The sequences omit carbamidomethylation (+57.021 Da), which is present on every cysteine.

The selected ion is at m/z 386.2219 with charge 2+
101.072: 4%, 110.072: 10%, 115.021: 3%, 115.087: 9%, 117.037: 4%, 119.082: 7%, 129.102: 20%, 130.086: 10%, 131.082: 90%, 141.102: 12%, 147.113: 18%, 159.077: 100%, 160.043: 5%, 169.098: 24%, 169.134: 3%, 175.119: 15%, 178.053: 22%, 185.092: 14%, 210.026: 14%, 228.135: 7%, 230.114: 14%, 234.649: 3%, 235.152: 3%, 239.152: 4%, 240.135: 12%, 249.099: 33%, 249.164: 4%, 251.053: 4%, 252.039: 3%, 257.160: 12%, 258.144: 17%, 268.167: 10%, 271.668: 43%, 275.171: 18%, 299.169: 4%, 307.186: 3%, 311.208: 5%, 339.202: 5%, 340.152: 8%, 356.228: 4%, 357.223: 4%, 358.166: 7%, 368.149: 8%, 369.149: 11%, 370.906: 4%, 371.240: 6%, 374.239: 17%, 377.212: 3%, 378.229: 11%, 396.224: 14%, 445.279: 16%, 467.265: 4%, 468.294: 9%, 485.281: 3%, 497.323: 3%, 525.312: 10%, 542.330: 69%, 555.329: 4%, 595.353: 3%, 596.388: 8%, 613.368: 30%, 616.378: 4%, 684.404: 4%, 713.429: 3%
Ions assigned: 147.113 is y1, 275.171 is y2, 374.239 is y3, 445.279 is y4, 542.330 is y5, 271.668 is y5(2+), 613.368 is y6, 307.186 is y6(2+), 684.404 is y7, 159.077 is b2, 230.114 is b3, 129.102 is y1-H2O, 130.086 is y1-NH3, 257.160 is y2-H2O, 258.144 is y2-NH3, 356.228 is y3-H2O, 131.082 is a2, 377.212 is parent-H2O(2+), 141.102 is internal AP-CO, 169.098 is internal AP, 228.135 is internal VQ, 240.135 is internal AAP, 268.167 is internal PAV, 299.169 is internal AVQ, 339.202 is internal APAV, 396.224 is internal PAVQ, 101.072 is immonium Q
ID: SAAPAVQK
Assignment confidence: confident, 99%
Other possibilities: nothing close
Modified residues: none
Formula: C33H58N10O11
Mass error: +0.8 ppm
Bonds covered: 7 of 7
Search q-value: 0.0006
Neutral mass: 770.429 Da
Residues the ladder does not order: none

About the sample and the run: The digest was prepared with trypsin. Mass spectrometer Q Exactive, fragmentation HCD.